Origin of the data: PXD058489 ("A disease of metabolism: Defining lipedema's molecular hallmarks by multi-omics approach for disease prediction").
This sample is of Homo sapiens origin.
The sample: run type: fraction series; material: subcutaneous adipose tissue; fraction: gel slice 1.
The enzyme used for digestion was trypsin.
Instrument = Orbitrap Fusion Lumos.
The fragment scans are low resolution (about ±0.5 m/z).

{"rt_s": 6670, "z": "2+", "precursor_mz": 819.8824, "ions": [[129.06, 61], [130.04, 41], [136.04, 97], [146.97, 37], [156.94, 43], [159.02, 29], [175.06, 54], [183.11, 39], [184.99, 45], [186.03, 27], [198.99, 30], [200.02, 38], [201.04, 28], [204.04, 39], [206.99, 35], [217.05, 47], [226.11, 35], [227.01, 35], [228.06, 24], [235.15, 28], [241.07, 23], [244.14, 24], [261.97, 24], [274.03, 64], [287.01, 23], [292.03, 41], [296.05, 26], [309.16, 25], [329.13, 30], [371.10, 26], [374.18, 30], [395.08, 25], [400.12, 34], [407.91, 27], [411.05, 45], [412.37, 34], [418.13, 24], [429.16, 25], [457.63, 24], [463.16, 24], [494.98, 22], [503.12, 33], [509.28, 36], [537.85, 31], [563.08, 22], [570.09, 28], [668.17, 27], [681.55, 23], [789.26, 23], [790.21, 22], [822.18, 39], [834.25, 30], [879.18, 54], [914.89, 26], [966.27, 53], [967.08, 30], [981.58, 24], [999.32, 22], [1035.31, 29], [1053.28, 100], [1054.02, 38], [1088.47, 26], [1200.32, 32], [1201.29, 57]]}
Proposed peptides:
1. FSGFFSSGPSTSAFGR (confidence 99%)
Molecular formula: C75H103N19O23 | Precursor error: +1.7 ppm | Intensity explained: 27% | Bond coverage: 8 of 15 | Measured neutral mass: 1637.750 Da | Order not shown by the fragments: F1-S2, P9-G15
Assignments: y1 at 175.06 | y8 at 822.18 | y9 at 879.18 | y10 at 966.27 | y11 at 1053.28 | y12 at 1200.32 | b2 at 235.15 | b3 at 292.03 | y1-H2O at 156.94 | y11-H2O at 1035.31 | b3-H2O at 274.03 | a2 at 206.99 | y10 M+1 at 967.08